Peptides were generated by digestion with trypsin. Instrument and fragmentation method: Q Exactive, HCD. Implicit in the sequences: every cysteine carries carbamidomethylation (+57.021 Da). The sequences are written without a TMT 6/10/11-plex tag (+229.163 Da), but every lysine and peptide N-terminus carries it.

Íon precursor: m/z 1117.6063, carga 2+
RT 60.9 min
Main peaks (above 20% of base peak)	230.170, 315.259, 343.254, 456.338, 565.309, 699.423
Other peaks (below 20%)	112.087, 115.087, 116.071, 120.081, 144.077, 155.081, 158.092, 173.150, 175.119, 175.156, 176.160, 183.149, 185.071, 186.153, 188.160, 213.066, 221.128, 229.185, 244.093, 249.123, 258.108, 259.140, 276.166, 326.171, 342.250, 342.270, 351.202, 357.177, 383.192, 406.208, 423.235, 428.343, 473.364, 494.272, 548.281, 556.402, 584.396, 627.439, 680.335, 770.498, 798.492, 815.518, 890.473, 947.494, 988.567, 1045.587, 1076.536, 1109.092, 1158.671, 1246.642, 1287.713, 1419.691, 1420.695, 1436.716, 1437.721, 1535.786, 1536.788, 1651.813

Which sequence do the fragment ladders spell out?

The precursor at m/z 1117.6063, charge 2+, has a neutral mass of 2233.198 Da.

y ions, from the C-terminus, starting at water plus a proton (19.018):
y1 175.119: +156.101 = R
y2 276.166: +101.047 = T
y3 423.235: +147.069 = F
y4 494.272: +71.037 = A
y5 565.309: +71.037 = A
y6 680.335: +115.026 = D
y8 890.473: +210.138 = a gap that fits L/I + P (order open)
y9 947.494: +57.021 = G
y10 1076.536: +129.042 = E
y12 1246.642: +170.106 = a gap that fits A + V, or G + L/I (order open)
y13 1436.716: +190.074 = W(+3.99)
y14 1535.786: +99.070 = V
MH+ exceeds the last y ion by 698.42, corresponding to residues not identified by this step

b series from the N-terminal end, starting value H+ (1.007):
b1 343.254: +342.247 = L/I with the terminal +229.16
b2 456.338: +113.084 = L/I
b3 584.396: +128.058 = Q
b4 699.423: +115.027 = D
b5 798.492: +99.069 = V
b6 988.567: +190.075 = W(+3.99)
b7 1045.587: +57.020 = G
b8 1158.671: +113.084 = L/I
b9 1287.713: +129.042 = E

Reading, N- to C-terminus: LLQDVW[+3.9949]GLEG{210.138}DAAFTR (unresolved stretches are given as masses). L is written for L/I.

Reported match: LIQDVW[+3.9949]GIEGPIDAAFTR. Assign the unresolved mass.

- PI: calculated 210.137, observed 210.138
Calculated mass 2233.195 Da; observed 2233.198 Da.

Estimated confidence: 90%
Peak identities: Imm-R-NH3 at 112.087, Imm-F at 120.081, internal GP at 155.081, y1-NH3 at 158.092, y1 at 175.119, internal FT-CO at 221.128, cleaved tag at 230.170, internal QD at 244.093, internal FT at 249.123, internal DAA at 258.108, y2-NH3 at 259.140, y2 at 276.166, a1 at 315.259, internal PID at 326.171, b1 at 343.254, internal IQD at 357.177, internal GPID at 383.192, y3-NH3 at 406.208, y3 at 423.235, a2 at 428.343, b2 at 456.338, y4 at 494.272, y5-NH3 at 548.281, a3 at 556.402, y5 at 565.309, b3 at 584.396, y6 at 680.335, b4 at 699.423, a5 at 770.498, b5 at 798.492, y8 at 890.473, y9 at 947.494, b6 at 988.567, b7 at 1045.587, y10 at 1076.536, p-NH3^2+ at 1109.092, b8 at 1158.671, y12 at 1246.642, b9 at 1287.713, y13-NH3 at 1419.691, y13-NH3 M+1 at 1420.695, y13 at 1436.716, y13 M+1 at 1437.721, y14 at 1535.786, y14 M+1 at 1536.788